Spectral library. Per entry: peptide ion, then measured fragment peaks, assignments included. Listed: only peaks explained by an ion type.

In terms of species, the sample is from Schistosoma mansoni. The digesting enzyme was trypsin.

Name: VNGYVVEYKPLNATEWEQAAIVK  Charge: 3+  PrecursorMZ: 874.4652
193.098/0.019 "int. GY-CO"
197.092/0.070 "b2-NH3"
199.144/0.065 "int. VV"
201.123/0.030 "int. VE-CO"
214.119/0.205 "b2"
221.092/0.035 "int. GY"
228.170/0.018 "y2-H2O"
229.118/0.112 "int. VE"
235.145/0.033 "int. YV-CO"
246.181/0.120 "y2"
253.130/0.065 "b3-H2O"
263.139/0.028 "int. YV"
271.140/0.292 "b3"
292.165/0.237 "int. YK"
320.161/0.076 "int. GYV"
325.187/0.057 "int. PLN"
328.187/0.090 "int. VVE"
335.135/0.212 "int. NGY"
339.241/0.020 "int. KPL"
355.234/0.019 "int. AAIV"
359.265/0.078 "y3"
392.183/0.041 "int. VEY"
396.225/0.046 "int. PLNA"
406.209/0.135 "a4"
416.193/0.036 "b4-H2O"
417.177/0.165 "b4-NH3"
419.229/0.017 "int. GYVV"
430.304/0.066 "y4"
434.204/0.160 "b4"
491.250/0.031 "int. YVVE"
501.340/0.090 "y5"
515.263/0.019 "b5-H2O"
516.245/0.089 "b5-NH3"
533.273/0.050 "b5"
612.371/0.035 "y6-NH3"
626.312/0.032 "int. PLNATE"
629.399/0.088 "y6"
758.441/0.180 "y7"
944.521/0.240 "y8"
988.482/0.018 "b17-NH3(2+)"
1073.558/0.105 "y9"
1174.608/0.199 "y10"
1245.646/0.104 "y11"
1359.703/0.081 "y12"
1552.796/0.054 "y14-NH3"
1569.827/1.000 "y14"
1697.919/0.022 "y15"
Certainty: 90%

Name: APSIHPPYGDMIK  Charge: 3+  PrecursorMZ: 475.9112
104.053/0.164 "imm M"
110.071/1.000 "imm H"
129.102/0.564 "y1-H2O"
130.086/0.369 "y1-NH3"
136.076/0.392 "imm Y"
141.102/0.189 "a2"
147.113/0.467 "y1"
169.097/0.169 "b2"
260.196/0.106 "y2"
320.171/0.205 "int. SIH-H2O"
336.118/0.036 "int. YGD"
338.181/0.184 "int. SIH"
391.238/0.054 "y3"
433.171/0.122 "int. PYGD"
435.234/0.122 "int. PSIH"
530.224/0.390 "int. PPYGD"
563.283/0.074 "y5"
564.211/0.052 "int. PYGDM"
661.263/0.172 "int. PPYGDM"
677.298/0.033 "int. PYGDMI"
726.336/0.049 "y6"
823.399/0.397 "y7"
902.442/0.049 "b9-H2O"
920.449/0.880 "b9"
1057.513/0.071 "y9"
Certainty: 99%

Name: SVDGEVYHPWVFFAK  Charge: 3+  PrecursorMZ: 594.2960
129.102/0.123 "y1-H2O"
130.086/0.066 "y1-NH3"
136.076/0.567 "imm Y"
147.113/0.091 "y1"
159.113/1.000 "a2"
187.108/0.114 "b2"
201.123/0.011 "y2-NH3"
218.150/0.083 "y2"
284.087/0.015 "int. DGE-H2O"
302.098/0.180 "int. DGE"
365.218/0.056 "y3"
383.207/0.087 "int. PWV"
400.196/0.015 "int. VYH"
401.166/0.072 "int. VDGE"
512.286/0.107 "y4"
530.276/0.028 "int. PWVF"
611.356/0.032 "y5"
677.345/0.042 "int. PWVFF"
748.380/0.025 "int. PWVFFA"
797.432/0.044 "y6"
894.486/0.427 "y7"
1031.539/0.039 "y8"
1194.606/0.048 "y9"
Certainty: 99%

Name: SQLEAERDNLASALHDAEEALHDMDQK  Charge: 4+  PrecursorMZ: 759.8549
216.098/1.000 "b2"
257.160/0.276 "y2-H2O"
258.144/0.525 "y2-NH3"
275.171/0.261 "y2"
329.183/0.130 "b3"
366.177/0.103 "int. LHD"
390.198/0.123 "y3"
499.159/0.331 "int. HDMD"
521.239/0.202 "y4"
636.260/0.322 "y5"
773.321/0.573 "y6"
886.407/0.162 "y7"
903.421/0.090 "y24(3+)"
929.447/0.132 "b8"
957.444/0.183 "y8"
1043.471/0.376 "b9"
1086.506/0.099 "y9"
1227.598/0.117 "b11"
1286.544/0.114 "y11"
1385.655/0.229 "b13"
1401.589/0.197 "y12"
1498.756/0.135 "b14"
1538.636/0.414 "y13"
1950.917/0.261 "b18"
2079.972/0.224 "b19"
2150.984/0.313 "b20"
Certainty: 99%

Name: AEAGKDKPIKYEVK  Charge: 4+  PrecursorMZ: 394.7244
129.102/1.000 "y1-H2O"
130.086/0.168 "y1-NH3"
136.076/0.118 "imm Y"
147.113/0.212 "y1"
173.092/0.407 "a2"
183.076/0.014 "b2-H2O"
201.087/0.122 "b2"
228.171/0.035 "y2-H2O"
244.129/0.049 "a3"
246.181/0.225 "y2"
301.151/0.027 "int. GKD"
339.240/0.053 "int. KPI"
357.213/0.049 "y3-H2O"
372.189/0.054 "int. AGKD"
421.209/0.026 "int. KYE"
429.244/0.020 "int. GKDK"
438.767/0.011 "y7(2+)"
520.277/0.020 "y4-H2O"
538.287/0.179 "y4"
666.380/0.128 "y5"
730.415/0.031 "int. PIKYEV"
779.467/0.029 "y6"
876.518/0.175 "y7"
Certainty: 99%